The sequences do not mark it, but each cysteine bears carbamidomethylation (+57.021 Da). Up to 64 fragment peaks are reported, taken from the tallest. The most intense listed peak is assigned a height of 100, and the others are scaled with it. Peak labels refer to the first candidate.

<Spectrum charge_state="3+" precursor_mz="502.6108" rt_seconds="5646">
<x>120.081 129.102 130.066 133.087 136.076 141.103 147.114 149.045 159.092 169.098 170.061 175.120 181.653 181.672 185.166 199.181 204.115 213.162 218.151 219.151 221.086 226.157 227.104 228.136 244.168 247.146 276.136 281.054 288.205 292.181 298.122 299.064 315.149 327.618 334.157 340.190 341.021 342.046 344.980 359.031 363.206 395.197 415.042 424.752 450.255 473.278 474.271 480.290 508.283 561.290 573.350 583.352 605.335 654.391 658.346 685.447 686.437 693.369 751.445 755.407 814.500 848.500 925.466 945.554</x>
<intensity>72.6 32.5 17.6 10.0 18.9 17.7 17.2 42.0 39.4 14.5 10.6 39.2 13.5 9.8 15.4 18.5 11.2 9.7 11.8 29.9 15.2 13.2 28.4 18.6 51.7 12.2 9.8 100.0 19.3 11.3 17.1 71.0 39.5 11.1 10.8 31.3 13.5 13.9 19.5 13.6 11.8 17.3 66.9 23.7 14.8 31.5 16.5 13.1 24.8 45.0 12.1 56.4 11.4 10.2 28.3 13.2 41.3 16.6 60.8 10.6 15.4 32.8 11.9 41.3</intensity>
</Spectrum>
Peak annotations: imm F 120.081, y7 751.445, y5 583.352, y2 244.168, b4 561.290, y9 945.554, imm W 159.092, y8 848.500, y1-H2O 129.102, y9++ 473.278, int. PEI 340.190, a2 219.151, b5 658.346, int. PAPEI 508.283, y8++ 424.752, int. PAPE 395.197, y1 147.114, y2-H2O 226.157, b2 247.146, int. PPPA 363.206, int. PPAPEI 605.335, y5++ 292.181, y6 654.391
Peptide: VFWQPPPAPEIPK (prob. 0.99)
Elemental formula: C75H108N16O17
Monoisotopic mass: 1504.8078 Da
Precursor mass error: +1.8 ppm
Explained intensity: 44%
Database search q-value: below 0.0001
Protein match: Uncharacterized PPE family protein PPE33 (PPE33, P9WI03)
Position in protein: 282-294
Protein's organism: Mycobacterium tuberculosis
Stretches of unproven order: V1-F2, W3-Q4, P9-I11

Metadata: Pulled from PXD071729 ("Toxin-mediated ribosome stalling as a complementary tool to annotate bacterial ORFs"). Derived from Mycobacterium tuberculosis H37Rv. The protein sample was treated with trypsin for digestion. MS instrument: Orbitrap Eclipse.